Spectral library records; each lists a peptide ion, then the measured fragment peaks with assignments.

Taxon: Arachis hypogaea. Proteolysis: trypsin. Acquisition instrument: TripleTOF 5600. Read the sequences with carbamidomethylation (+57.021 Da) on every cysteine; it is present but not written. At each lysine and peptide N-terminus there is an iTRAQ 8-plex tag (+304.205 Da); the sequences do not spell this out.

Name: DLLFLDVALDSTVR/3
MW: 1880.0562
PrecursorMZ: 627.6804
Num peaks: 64
157.135 7
158.095 5 y1-NH3+
173.131 6
175.119 19 y1+
187.111 10
201.126 9
201.180 5
205.189 4
215.105 6
219.193 4
229.118 9 internal LD
233.164 10 internal LF-CO
257.160 5 y2-NH3+
261.158 5 internal LF
270.142 5
274.187 4 y2+
286.103 6
286.145 7
322.227 4
322.246 4
375.239 4 y3+
376.188 14 internal FLD
419.240 6
420.238 98 b1+
444.256 4 y4-H2O+
451.311 4
462.265 41 y4+
462.281 21
505.331 12 a2+
532.334 5
533.321 70 b2+
560.275 4 y5-NH3+
577.288 27 y5+
577.313 20
618.400 12
618.414 7 a3+
618.432 4
646.406 100 b3+
647.422 9
690.357 20
690.380 28 y6+
690.409 7
743.406 5 y7-H2O+
761.393 25
761.420 31 y7+
761.456 6
765.484 6 a4+
766.464 4
793.427 4
793.474 36 b4+
793.505 8
794.451 4
860.499 9 y8+
861.476 4
906.551 4 b5+
975.499 17 y9+
975.542 13
1021.527 5
1021.556 8
1021.577 20 b6+
1021.601 21
1088.558 4
1088.622 4
1235.656 4 y11+
Match confidence: very high, 99%

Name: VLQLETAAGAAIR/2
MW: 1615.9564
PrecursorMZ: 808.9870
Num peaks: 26
143.101 1
175.120 2 y1+
201.184 1
219.193 1
304.228 1
305.211 3 tag ion
376.283 2 a1+
404.280 10 b1+
517.359 3 b2+
645.427 2 b3+
730.419 2 y8+
730.444 1
859.457 2 y9+
972.540 3 y10+
972.577 2
1100.574 1
1100.603 4 y11+
1213.693 13 y12+
1214.725 1
1312.760 10 b11-NH3+
1312.822 1
1313.727 1
1313.784 1
1398.809 1
1474.863 1
1616.954 100 p+
Match confidence: very high, 99%

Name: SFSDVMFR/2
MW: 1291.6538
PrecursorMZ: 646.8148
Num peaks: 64
110.071 2
136.075 6
141.097 3
143.099 2
145.101 3
145.110 2
159.100 2
175.120 8 y1+
201.182 10
203.184 3
205.189 2
207.115 2
219.193 3
221.195 2
236.092 5
251.121 2
264.085 3
305.162 6 y2-NH3+
305.215 2
374.222 2
392.234 2
392.253 2
418.297 5
436.185 2
436.206 3 y3-NH3+
437.174 2
451.316 6
453.227 4 y3+
538.338 3
552.293 22 y4+
626.336 2 b3+
676.293 2
694.397 2
724.433 2
741.333 3
741.356 8
741.386 6 b4+
754.349 4 y6+
840.421 3
840.453 3 b5+
853.474 3
901.417 5 y7+
971.435 2
971.459 2
988.422 11
988.460 33
988.534 2
1074.477 2
1074.512 2
1130.571 2
1131.557 2
1144.531 3
1146.570 2
1148.532 3
1148.568 2
1148.599 3
1150.547 2
1152.556 3
1274.635 4
1288.611 2
1292.653 100 p+
1293.691 8
1561.779 4
1674.888 2
Match confidence: very high, 99%

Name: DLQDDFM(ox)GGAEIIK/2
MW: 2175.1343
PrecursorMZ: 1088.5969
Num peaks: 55
143.110 19
145.106 26
201.185 41
204.088 14
205.113 14
219.195 32
255.087 15
288.207 16
305.209 30 tag ion
344.160 11
349.252 26
364.206 9
375.234 9
420.224 41
420.245 17 b1+
420.258 23
451.321 100 y1+
489.182 9
530.158 9
533.318 15 b2+
564.390 27 y2+
564.416 9
643.256 9
661.360 21
661.403 18
663.385 9
677.490 12 y3+
685.810 9
690.341 14
737.449 9
749.379 9 y11-H2O++
775.441 9
776.394 29 b4+
777.424 9
850.420 9
864.458 9
878.476 10
891.428 56 b5+
1010.499 26 a6+
1038.500 18 b6+
1056.534 26
1056.579 94
1057.050 35
1057.105 35
1080.084 38
1121.508 9
1185.527 18 b7+
1221.747 12
1234.658 9
1235.569 11
1297.678 9
1306.612 11 b10-CH4SO+
1370.612 12 b10+
1401.754 15
1436.677 16
Match confidence: very high, 99%

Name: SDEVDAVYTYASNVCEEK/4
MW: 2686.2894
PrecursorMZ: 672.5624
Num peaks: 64
136.074 40 Y immonium
141.097 21
143.107 19
145.104 25
159.082 14
159.100 17
162.102 13
175.121 17
190.119 14
199.182 21
201.182 32
203.184 21
219.186 21
221.195 17
235.106 17
237.125 19
259.087 15
259.102 21
265.126 18
290.082 13
305.209 21 tag ion
323.223 15
364.226 13
392.237 18 b1+
398.182 17
418.301 19
420.236 15
421.245 15
431.220 25
450.319 12
451.315 100 y1+
472.206 13
476.254 14
507.272 38 b2+
563.349 13
571.344 13
580.350 38 y2+
588.411 14
618.326 13
635.311 19
636.300 21 b3+
636.333 36
637.311 21
661.389 12
691.401 23 y3-H2O+
709.389 19 y3+
735.391 19 b4+
736.366 13
782.388 34
784.404 14
819.497 18
850.383 65
850.407 58 b5+
851.425 27 y4-H2O+
851.447 19
858.514 17
869.430 59 y4+
921.417 29
921.448 27 b6+
922.494 15
940.571 19
1020.505 29 b7+
1021.490 17
1032.583 36
Match confidence: very high, 99%